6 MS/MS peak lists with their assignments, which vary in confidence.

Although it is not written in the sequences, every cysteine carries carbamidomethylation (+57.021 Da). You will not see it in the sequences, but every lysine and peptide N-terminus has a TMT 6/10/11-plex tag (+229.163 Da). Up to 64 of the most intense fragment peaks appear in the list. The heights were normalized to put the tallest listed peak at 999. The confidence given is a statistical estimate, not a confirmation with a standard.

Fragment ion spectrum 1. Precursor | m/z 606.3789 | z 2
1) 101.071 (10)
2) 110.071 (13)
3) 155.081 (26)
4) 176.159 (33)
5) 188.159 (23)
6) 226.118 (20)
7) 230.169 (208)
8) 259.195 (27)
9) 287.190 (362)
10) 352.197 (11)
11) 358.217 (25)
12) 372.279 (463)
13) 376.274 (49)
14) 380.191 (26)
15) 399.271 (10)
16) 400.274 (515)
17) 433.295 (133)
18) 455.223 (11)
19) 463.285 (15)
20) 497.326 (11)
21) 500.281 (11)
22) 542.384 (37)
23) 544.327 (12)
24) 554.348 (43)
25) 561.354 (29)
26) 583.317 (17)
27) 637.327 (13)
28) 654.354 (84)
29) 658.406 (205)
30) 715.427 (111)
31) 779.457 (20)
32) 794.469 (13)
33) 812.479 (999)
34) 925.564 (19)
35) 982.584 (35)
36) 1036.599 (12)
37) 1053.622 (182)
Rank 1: GIPGPQGK, 99%
Theoretical neutral mass: 1210.7440 Da | Share of listed intensity explained: 87% | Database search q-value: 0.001 | Protein's organism: Nematostella vectensis
Marked peaks:
m/z 101.071: immonium Q
m/z 155.081: int(PG)
m/z 226.118: int(PQ)
m/z 230.169: cleaved tag
m/z 259.195: a1
m/z 287.190: b1
m/z 358.217: y5^2
m/z 372.279: a2
m/z 376.274: y1
m/z 380.191: int(PGPQ)
m/z 400.274: b2
m/z 433.295: y2
m/z 463.285: y7^2
m/z 497.326: b3
m/z 544.327: y3-NH3
m/z 554.348: b4
m/z 561.354: y3
m/z 658.406: y4
m/z 715.427: y5
m/z 779.457: b6
m/z 812.479: y6
m/z 925.564: y7

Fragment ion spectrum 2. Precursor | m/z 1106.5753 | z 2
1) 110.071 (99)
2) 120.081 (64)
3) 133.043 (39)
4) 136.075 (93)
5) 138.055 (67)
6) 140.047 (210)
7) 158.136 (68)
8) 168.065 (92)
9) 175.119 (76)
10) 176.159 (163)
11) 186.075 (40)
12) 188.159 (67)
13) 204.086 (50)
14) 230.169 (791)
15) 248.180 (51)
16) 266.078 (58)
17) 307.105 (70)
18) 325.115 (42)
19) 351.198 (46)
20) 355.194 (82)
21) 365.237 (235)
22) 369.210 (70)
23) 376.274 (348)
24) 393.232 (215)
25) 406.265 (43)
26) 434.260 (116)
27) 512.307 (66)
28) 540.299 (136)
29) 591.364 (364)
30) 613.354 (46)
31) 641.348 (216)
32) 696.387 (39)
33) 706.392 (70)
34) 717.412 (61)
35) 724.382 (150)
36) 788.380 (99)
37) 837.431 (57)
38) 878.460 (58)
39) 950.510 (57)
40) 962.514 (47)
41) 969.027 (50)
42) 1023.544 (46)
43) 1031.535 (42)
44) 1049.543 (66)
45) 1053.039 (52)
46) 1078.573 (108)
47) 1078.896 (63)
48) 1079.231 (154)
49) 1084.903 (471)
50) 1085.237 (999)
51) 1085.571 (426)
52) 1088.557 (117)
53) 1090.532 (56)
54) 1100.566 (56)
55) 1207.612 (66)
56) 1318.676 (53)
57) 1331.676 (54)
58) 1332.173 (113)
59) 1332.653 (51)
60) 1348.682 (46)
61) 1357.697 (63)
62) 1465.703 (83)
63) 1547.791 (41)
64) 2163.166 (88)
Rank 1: unidentified

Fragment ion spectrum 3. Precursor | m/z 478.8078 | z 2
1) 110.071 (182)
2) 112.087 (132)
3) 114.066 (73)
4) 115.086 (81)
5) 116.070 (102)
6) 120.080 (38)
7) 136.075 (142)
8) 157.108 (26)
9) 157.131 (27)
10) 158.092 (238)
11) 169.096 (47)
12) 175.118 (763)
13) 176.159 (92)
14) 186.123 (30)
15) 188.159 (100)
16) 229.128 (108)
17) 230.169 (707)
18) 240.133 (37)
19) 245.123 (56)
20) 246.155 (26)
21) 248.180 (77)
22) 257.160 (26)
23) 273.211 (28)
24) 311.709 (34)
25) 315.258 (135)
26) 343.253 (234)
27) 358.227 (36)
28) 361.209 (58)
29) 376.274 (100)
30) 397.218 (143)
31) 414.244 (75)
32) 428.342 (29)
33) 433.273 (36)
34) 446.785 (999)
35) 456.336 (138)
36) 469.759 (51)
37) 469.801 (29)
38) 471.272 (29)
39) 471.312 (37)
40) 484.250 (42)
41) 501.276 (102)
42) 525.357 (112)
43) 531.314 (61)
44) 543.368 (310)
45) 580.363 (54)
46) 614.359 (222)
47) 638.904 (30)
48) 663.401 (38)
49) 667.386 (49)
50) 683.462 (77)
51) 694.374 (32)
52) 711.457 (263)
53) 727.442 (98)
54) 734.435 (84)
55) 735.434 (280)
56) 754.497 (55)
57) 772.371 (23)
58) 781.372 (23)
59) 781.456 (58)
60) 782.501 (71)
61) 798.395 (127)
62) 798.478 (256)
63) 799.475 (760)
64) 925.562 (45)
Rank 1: LISPAAR, 60%
Marked peaks:
m/z 112.087: immonium R-NH3
m/z 157.108: y1-H2O
m/z 158.092: y1-NH3
m/z 175.118: y1
m/z 229.128: y2-NH3
m/z 230.169: cleaved tag
m/z 240.133: int(PAA)
m/z 246.155: y2
m/z 315.258: a1
m/z 343.253: b1
m/z 397.218: y4-NH3
m/z 414.244: y4
m/z 428.342: a2
m/z 456.336: b2
m/z 469.801: precursor-H2O^2
m/z 484.250: y5-NH3
m/z 501.276: y5
m/z 525.357: b3-H2O
m/z 543.368: b3
m/z 614.359: y6
m/z 683.462: a5
m/z 711.457: b5
m/z 754.497: a6
m/z 782.501: b6

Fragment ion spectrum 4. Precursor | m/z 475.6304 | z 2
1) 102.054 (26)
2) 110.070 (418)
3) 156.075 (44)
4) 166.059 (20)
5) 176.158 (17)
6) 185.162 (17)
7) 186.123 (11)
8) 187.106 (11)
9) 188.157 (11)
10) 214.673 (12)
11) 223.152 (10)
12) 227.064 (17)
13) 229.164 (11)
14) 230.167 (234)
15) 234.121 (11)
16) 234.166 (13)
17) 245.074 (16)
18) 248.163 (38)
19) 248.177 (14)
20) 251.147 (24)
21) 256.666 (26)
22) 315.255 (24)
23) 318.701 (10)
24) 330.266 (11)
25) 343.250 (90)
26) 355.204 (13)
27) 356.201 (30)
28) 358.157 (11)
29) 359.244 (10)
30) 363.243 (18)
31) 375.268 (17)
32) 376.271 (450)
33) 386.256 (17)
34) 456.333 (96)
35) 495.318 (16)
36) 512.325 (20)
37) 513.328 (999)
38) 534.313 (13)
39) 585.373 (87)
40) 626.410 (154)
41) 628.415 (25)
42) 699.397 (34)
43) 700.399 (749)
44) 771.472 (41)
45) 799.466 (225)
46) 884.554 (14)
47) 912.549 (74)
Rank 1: no confident match

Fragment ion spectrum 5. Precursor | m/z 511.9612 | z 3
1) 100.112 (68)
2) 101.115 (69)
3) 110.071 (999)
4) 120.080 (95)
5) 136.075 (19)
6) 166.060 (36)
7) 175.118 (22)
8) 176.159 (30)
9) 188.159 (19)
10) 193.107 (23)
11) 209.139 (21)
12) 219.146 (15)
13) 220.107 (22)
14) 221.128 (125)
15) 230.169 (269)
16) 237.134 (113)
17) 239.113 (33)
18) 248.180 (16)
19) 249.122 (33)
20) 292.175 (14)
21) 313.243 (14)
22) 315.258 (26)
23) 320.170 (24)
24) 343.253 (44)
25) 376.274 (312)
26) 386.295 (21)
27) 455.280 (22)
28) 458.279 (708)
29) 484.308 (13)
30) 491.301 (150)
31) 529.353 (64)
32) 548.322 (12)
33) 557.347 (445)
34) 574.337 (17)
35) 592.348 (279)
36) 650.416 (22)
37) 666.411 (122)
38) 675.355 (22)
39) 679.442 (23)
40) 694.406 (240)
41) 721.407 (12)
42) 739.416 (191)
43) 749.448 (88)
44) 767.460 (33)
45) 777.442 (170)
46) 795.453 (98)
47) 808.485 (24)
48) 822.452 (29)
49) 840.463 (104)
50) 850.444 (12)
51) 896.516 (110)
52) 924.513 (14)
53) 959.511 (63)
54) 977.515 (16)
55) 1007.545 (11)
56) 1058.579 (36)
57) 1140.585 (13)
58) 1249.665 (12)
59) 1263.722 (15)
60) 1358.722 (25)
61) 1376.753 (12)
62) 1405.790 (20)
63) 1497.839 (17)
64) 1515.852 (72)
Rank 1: IDVHTFTDK, 99%
Theoretical neutral mass: 1532.8604 Da | Share of listed intensity explained: 84% | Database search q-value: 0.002 | Protein's organism: Nematostella vectensis
Marked peaks:
m/z 110.071: immonium H
m/z 120.080: immonium F
m/z 209.139: int(VH-CO)
m/z 221.128: int(TF-CO)
m/z 230.169: cleaved tag
m/z 237.134: int(VH)
m/z 239.113: int(HT)
m/z 249.122: int(TF)
m/z 315.258: a1
m/z 343.253: b1
m/z 376.274: y1
m/z 458.279: b2
m/z 491.301: y2
m/z 529.353: a3
m/z 557.347: b3
m/z 574.337: y3-H2O
m/z 592.348: y3
m/z 666.411: a4
m/z 694.406: b4
m/z 721.407: y4-H2O
m/z 739.416: y4
m/z 767.460: a5
m/z 777.442: b5-H2O
m/z 795.453: b5
m/z 822.452: y5-H2O
m/z 840.463: y5
m/z 924.513: b6-H2O
m/z 959.511: y6-H2O
m/z 977.515: y6
m/z 1058.579: y7-H2O
m/z 1140.585: b8-H2O

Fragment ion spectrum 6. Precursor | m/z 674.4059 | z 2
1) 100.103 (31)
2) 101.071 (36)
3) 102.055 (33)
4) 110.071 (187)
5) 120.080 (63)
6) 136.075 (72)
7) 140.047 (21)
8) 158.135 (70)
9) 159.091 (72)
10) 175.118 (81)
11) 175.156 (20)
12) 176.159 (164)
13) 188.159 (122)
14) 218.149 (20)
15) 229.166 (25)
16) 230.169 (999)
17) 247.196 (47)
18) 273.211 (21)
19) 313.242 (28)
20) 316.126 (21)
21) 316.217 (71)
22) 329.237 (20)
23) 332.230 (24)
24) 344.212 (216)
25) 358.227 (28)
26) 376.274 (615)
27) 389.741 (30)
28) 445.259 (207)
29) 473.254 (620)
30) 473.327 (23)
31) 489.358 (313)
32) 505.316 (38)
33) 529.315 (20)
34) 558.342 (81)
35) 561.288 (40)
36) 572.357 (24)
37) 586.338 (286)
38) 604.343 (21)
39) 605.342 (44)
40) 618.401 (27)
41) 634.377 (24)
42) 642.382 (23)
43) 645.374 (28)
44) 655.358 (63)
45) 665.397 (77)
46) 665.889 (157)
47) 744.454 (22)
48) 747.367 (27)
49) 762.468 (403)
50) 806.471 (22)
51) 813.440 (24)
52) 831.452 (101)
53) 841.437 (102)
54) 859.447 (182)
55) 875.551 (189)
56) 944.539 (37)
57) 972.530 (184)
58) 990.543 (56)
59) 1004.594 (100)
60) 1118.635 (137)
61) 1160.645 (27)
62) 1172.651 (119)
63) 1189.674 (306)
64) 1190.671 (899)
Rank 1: NEISWLK, 60%
Marked peaks:
m/z 102.055: immonium E
m/z 159.091: immonium W
m/z 230.169: cleaved tag
m/z 316.217: a1
m/z 344.212: b1
m/z 376.274: y1
m/z 445.259: a2
m/z 473.254: b2
m/z 489.358: y2
m/z 558.342: a3
m/z 586.338: b3
m/z 655.358: b4-H2O
m/z 665.397: precursor-H2O^2
m/z 665.889: precursor-NH3^2
m/z 744.454: y4-H2O
m/z 762.468: y4
m/z 831.452: a5
m/z 841.437: b5-H2O
m/z 859.447: b5
m/z 875.551: y5
m/z 944.539: a6
m/z 972.530: b6
m/z 1004.594: y6

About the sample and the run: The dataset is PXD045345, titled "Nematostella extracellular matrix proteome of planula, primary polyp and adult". This one is from Nematostella vectensis. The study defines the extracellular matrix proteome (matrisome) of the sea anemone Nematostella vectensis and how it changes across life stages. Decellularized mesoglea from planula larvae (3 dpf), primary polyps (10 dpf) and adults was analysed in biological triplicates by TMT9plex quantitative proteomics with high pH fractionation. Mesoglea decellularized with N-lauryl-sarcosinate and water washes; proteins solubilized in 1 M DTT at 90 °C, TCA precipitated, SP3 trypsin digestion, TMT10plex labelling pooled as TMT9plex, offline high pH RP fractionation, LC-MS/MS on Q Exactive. Proteins were cut into peptides with trypsin. Measurements were performed with Q Exactive as the instrument.